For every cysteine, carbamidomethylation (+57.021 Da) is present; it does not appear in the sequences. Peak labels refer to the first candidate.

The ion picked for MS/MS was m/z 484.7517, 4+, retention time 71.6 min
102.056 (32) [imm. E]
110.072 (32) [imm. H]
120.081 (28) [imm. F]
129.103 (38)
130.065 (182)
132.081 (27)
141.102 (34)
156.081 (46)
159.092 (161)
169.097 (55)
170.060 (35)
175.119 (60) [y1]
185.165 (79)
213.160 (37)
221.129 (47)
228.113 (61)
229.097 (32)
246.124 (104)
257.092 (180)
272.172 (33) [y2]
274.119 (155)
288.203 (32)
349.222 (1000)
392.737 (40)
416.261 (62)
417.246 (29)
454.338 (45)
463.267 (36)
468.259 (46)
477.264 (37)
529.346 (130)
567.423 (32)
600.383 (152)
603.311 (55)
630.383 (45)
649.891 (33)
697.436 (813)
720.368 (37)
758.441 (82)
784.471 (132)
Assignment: MERPYTFKDFVLHPR
Certainty: 60%
Alternatives: another sequence or form (40%)

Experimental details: Sample origin: Mus musculus. The sample: genotype: wild type; health: healthy. The proteins were cleaved with trypsin. The instrument was Q Exactive HF-X, and the fragmentation method was HCD.